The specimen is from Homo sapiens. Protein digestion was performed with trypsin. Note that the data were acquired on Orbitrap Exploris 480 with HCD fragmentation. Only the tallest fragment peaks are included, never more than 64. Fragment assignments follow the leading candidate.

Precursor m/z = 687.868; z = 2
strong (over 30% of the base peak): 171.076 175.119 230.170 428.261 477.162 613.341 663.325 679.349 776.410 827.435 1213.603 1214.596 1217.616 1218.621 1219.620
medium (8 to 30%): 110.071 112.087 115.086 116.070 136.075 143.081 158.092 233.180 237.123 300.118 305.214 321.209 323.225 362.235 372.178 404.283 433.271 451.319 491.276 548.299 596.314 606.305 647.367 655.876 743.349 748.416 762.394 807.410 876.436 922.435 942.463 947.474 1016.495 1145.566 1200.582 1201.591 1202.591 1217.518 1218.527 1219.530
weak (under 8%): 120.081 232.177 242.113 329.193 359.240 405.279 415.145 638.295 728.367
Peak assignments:
y1	175.12
y3	359.24
y4	428.26
y6	613.34
y7	728.37
y8	827.44
y9	942.46
b1	433.27
b2	548.30
b3	647.37
b4	762.39
b5	876.44
b6	947.47
b7	1016.50
y1-NH3	158.09
y6-NH3	596.31
a1	405.28
precursor-NH3 2+	679.35
Imm-R-NH3	112.09
intact tag	305.21
Best match: [+304.2071]-QDVDNAS[-18.0106]LAR (confidence 0.90)
Mods: a TMTpro tag on the N-terminus and dehydration on S7
Molecular formula: C51[13C]7H96N16[15N]2O20
Calculated mass: 1373.7224 Da
Explained intensity: 36%
Backbone bonds with an ion: 8 of 9
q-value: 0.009
Organism: Homo sapiens
Measured neutral mass: 1373.721 Da
Residues the ladder does not order: L8-A9